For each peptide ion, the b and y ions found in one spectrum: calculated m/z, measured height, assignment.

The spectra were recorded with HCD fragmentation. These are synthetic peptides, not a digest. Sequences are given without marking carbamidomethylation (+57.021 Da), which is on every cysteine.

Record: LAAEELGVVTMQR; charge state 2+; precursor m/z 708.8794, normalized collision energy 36
175.119	212	y1
185.128	398	b2
256.166	167	b3
303.178	26	y2
385.208	78	b4
434.218	78	y3
514.251	57	b5
535.266	202	y4
634.334	387	y5
733.403	160	y6
790.424	999	y7
903.508	504	y8
1032.551	293	y9
1161.593	177	y10
1232.630	174	y11
1303.667	61	y12

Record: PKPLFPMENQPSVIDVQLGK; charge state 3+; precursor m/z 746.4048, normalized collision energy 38
147.113	553	y1
159.113	140	y3^2
204.134	710	y2
226.155	999	b2
317.218	650	y3
445.277	536	y4
470.752	96	b8^2
544.345	573	y5
583.360	529	b5
659.372	796	y6
772.456	798	y7
871.525	206	y8
940.496	244	b8
958.557	342	y9
1054.539	161	b9
1055.609	679	y10

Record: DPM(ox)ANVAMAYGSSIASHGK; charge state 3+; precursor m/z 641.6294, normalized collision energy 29
147.113	745	y1
204.134	218	y2
213.087	103	b2
341.193	160	y3
422.220	143	y9^2
428.225	148	y4
431.159	95	b4
499.262	433	y5
503.751	277	y10^2
545.202	90	b5
612.346	250	y6
640.309	200	y13^2
644.271	242	b6
699.378	249	y7
715.308	487	b7
786.410	351	y8
843.432	999	y9
846.348	277	b8
917.386	275	b9
1006.495	376	y10
1077.532	206	y11